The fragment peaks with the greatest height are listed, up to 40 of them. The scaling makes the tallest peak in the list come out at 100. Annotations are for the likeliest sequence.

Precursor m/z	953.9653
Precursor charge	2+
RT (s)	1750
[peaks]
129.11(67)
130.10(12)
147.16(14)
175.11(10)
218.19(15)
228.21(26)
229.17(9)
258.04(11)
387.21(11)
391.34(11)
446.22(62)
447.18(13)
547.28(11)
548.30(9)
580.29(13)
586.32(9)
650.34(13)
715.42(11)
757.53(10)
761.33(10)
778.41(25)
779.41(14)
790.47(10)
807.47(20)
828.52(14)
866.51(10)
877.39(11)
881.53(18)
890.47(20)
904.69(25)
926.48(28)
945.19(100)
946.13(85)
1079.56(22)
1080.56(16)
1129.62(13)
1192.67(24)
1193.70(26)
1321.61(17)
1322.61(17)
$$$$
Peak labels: [(129.11, "y(1)-H2O"), (147.16, "y(1)"), (218.19, "y(2)"), (228.21, "b(2)"), (446.22, "y(4)"), (447.18, "y(4) isotope"), (547.28, "y(5)"), (586.32, "b(5)"), (650.34, "y(6)"), (715.42, "b(6)"), (761.33, "y(7)-NH3"), (778.41, "y(7)"), (779.41, "y(7) isotope"), (828.52, "b(7)"), (877.39, "y(8)"), (904.69, "y(16) 2+"), (926.48, "b(8)-NH3"), (945.19, "p-H2O 2+"), (1079.56, "y(10)"), (1080.56, "y(10) isotope"), (1129.62, "b(10)"), (1192.67, "y(11)"), (1321.61, "y(12)"), (1322.61, "y(12) isotope")]
Peptide candidates:
1. VKTEQELDSVQCTPMAK: 99%
Chemical formula: C79H135N21O29S2; Protein match: Nucleus accumbens-associated protein 1 (Nacc1, Q7TSZ8); Protein's organism: Mus musculus

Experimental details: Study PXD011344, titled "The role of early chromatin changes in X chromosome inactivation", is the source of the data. organism=Mus musculus. The proteins underwent trypsin digestion. Acquired on Orbitrap Fusion with HCD. Fragments were measured at unit resolution, so match them within 0.5 m/z.